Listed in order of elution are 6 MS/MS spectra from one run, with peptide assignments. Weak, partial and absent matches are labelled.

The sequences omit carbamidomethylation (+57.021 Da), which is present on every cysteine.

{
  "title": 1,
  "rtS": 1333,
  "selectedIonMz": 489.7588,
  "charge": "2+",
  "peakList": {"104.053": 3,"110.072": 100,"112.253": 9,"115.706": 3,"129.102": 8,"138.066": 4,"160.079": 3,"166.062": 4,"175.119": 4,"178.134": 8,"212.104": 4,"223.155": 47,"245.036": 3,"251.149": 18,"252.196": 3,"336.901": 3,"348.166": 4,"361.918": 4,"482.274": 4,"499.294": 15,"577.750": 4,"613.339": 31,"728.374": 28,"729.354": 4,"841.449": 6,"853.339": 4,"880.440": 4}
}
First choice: HLCRAGHK (very weak, 30%)
Neutral mass: 977.503 Da
Explained peaks: 110.072: imm(H), 129.102: y1-H2O, 223.155: a2, 251.149: b2, 728.374: y6, 841.449: y7

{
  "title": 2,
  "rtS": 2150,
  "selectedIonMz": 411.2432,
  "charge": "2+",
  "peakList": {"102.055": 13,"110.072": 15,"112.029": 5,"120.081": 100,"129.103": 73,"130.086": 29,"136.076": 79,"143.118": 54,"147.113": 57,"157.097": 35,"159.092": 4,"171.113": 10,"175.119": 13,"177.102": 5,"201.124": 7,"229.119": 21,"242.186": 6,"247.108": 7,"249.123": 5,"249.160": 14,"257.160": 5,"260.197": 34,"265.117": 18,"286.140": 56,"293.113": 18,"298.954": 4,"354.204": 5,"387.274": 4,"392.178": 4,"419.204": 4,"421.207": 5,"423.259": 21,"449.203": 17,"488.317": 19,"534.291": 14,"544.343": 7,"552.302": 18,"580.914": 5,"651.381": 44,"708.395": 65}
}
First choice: LGVEYLK (very strong, 98%)
Molecular formula: C39H64N8O11; Bonds covered: 6 of 6; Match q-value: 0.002; Protein: EF-hand domain-containing protein (TPE_0511, S5ZK95); Location: 348-354; Neutral mass: 820.472 Da
Explained peaks: 102.055: imm(E), 129.103: y1-H2O, 130.086: y1-NH3, 136.076: imm(Y), 143.118: a2, 147.113: y1, 157.097: int(GV), 171.113: b2, 201.124: int(VE-CO), 229.119: int(VE), 242.186: a3, 260.197: y2, 265.117: int(EY-CO), 286.140: int(GVE), 293.113: int(EY), 423.259: y3, 449.203: int(GVEY), 534.291: y4-H2O, 552.302: y4, 651.381: y5, 708.395: y6

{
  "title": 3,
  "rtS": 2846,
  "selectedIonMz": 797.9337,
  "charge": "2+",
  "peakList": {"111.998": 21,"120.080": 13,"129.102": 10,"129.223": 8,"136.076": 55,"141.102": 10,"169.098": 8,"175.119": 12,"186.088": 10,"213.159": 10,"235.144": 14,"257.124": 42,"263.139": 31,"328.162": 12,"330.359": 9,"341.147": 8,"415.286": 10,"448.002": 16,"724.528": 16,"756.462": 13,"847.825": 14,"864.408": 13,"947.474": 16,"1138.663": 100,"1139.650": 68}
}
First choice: AANAEPAVDLQIINR (strong, 90%)
Molecular formula: C68H115N21O23; Bonds covered: 5 of 14; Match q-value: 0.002; Protein: Flagellar Assembly Protein A N-terminal region domain-containing protein (TPE_0147, S5ZXB0); Location: 101-115; Neutral mass: 1593.853 Da
Explained peaks: 175.119: y1, 257.124: b3, 328.162: b4, 756.462: y6, 1138.663: y10

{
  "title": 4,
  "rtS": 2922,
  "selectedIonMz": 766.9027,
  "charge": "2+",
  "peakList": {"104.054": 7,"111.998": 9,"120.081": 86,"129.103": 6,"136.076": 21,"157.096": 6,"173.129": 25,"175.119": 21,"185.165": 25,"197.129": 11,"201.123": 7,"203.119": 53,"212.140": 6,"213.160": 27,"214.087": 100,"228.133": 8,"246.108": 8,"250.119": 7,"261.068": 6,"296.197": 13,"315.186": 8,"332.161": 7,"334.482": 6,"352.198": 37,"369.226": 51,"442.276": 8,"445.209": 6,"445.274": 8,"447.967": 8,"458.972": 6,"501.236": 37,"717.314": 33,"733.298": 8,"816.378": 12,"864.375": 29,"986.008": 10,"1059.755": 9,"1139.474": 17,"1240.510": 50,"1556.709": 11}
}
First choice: not identified
Neutral mass: 1531.791 Da

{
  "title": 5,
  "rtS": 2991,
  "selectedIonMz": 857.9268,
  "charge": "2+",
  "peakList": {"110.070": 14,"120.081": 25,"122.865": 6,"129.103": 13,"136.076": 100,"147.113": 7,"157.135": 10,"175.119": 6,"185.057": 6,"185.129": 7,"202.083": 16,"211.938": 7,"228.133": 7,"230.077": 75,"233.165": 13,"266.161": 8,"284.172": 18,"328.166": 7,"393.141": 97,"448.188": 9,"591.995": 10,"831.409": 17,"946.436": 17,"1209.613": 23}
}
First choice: NDYISFTLYNTVHK (strong, 90%)
Molecular formula: C79H115N19O24; Bonds covered: 4 of 13; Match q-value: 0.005; Protein: Uncharacterized protein (TPE_2740, S5ZR98); Location: 59-72; Neutral mass: 1713.839 Da
Explained peaks: 110.070: imm(H), 120.081: imm(F), 129.103: y1-H2O, 136.076: imm(Y), 147.113: y1, 202.083: a2, 230.077: b2, 266.161: y2-H2O, 284.172: y2, 393.141: b3

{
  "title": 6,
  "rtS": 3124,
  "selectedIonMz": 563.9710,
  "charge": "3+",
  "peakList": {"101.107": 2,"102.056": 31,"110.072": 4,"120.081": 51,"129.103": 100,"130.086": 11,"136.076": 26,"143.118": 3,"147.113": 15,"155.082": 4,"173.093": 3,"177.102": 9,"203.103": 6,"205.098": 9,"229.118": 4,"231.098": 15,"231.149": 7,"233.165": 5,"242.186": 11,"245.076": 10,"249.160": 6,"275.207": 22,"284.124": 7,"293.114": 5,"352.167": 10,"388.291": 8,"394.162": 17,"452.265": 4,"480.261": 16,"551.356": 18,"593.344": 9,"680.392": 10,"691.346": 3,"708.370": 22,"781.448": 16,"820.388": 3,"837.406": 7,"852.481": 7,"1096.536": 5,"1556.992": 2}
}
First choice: not identified
Neutral mass: 1688.891 Da
Seems to contain ions of: KFGFIDEATEYLKK (3+, m/z 563.64): 147.113: y1, 275.207: y2, 388.291: y3, 480.261: b4, 551.356: y4, 593.344: b5, 708.370: b6, 781.448: y6, 852.481: y7

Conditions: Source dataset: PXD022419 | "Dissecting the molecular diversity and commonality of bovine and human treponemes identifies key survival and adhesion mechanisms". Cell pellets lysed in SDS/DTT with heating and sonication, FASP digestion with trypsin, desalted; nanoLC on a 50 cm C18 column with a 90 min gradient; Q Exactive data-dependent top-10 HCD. Sample conditions: organism: Treponema pedis; material: cell pellet. The protease used was trypsin. Note that the instrument was Q Exactive.